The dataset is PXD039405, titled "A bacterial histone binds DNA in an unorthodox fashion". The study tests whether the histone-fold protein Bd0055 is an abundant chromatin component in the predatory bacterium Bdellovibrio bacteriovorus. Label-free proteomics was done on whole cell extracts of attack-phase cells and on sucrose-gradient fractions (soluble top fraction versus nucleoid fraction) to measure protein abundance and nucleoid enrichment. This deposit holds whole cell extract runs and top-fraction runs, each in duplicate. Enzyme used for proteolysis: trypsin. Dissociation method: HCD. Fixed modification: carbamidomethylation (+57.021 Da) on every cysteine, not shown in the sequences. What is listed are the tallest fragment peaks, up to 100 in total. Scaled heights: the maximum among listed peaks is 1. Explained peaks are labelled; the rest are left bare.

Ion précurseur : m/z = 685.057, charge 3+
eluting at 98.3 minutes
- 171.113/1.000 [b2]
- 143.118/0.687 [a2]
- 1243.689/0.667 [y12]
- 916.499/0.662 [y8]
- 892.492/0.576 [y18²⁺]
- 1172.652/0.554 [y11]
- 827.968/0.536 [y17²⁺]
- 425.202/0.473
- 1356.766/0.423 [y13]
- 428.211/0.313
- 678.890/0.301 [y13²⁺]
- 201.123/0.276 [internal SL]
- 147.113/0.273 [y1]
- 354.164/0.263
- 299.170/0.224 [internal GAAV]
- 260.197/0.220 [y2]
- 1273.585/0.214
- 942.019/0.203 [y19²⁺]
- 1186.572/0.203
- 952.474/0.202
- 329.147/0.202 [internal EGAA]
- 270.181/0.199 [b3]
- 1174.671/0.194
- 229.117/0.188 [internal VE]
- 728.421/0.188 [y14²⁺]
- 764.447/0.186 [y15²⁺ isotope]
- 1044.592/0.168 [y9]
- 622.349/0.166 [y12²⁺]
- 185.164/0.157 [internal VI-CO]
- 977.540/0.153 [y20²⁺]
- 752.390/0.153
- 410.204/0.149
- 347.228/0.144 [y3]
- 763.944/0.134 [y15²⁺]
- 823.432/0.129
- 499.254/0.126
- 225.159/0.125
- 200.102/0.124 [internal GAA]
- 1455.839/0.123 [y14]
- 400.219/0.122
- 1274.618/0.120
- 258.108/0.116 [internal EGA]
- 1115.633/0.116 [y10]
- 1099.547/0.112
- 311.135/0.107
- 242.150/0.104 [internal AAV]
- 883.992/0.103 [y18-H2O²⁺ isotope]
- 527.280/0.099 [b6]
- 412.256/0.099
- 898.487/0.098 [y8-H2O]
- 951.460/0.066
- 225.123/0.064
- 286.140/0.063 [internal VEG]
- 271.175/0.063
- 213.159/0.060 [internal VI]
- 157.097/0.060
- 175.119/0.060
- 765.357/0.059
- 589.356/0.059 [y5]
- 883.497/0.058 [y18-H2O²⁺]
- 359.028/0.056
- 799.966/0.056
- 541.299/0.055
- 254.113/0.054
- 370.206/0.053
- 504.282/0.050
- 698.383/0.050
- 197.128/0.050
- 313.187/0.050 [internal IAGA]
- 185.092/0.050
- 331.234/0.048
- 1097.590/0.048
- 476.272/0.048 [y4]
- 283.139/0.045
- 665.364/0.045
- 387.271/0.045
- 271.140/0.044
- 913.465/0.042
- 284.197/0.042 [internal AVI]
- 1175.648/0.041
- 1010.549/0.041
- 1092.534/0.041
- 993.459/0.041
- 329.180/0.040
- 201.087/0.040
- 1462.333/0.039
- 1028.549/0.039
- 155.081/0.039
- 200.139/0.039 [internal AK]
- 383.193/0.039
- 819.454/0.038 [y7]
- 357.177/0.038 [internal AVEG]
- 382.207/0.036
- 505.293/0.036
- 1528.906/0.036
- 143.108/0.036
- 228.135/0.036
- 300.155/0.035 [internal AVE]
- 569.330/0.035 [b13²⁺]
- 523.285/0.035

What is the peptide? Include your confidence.
VAVEGAAVIAGAKPTEIESLK
Conf.: confident, 99%
Other possibilities: none

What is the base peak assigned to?
The signal at m/z 171.113 corresponds to b2, namely the first 2 residues (VA), charge 1+.